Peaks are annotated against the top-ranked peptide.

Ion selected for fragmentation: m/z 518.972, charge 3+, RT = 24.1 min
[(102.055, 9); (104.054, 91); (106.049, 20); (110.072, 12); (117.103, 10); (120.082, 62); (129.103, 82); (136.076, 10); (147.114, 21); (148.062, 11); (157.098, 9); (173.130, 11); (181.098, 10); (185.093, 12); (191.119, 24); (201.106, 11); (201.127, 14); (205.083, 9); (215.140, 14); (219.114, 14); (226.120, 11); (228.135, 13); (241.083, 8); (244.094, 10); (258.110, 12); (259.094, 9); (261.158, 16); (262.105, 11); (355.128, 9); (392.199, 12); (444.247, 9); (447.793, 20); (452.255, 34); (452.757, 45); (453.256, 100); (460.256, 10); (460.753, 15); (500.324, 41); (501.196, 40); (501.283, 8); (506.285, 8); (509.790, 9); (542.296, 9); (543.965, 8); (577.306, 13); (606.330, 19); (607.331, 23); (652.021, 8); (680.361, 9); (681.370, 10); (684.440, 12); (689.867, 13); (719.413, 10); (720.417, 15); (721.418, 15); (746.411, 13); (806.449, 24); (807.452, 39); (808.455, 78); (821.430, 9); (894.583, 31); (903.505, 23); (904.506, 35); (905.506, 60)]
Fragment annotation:
- imm. E, 102.055
- imm. F, 120.082
- y1-H2O, 129.103
- y1, 147.114
- a2, 191.119
- b2-H2O, 201.106
- b2, 219.114
- y8^2+, 447.793
- y4, 500.324
- y6, 684.440
- y8, 894.583
Best match: FAEEIAPLAIPQKK
Probability: 0.90
Next best: none found
Theoretical neutral mass: 1553.8817 Da
Backbone bonds with an ion: 5 of 13
Measured neutral mass: 1553.894 Da
Probable second peptide in the scan: MPSITLMNK [z=2] - y2 261.158, y3 392.199, y5 606.330, y6 719.413, y7 806.449, y8 903.505

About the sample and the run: The sample under study is from Acididesulfobacillus acetoxydans. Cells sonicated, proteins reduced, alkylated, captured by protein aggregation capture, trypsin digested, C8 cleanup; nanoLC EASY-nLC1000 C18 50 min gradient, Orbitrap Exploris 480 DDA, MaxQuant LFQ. Sample conditions: strain: DSM 29876; material: cells; medium: anoxic basal medium with glycerol and yeast extract; time: mid-exponential phase; treatment: sulfate as electron acceptor (20 mM sulfate). The protein sample was treated with trypsin for digestion. The instrument in this experiment was Orbitrap Exploris 480; ions were fragmented by HCD.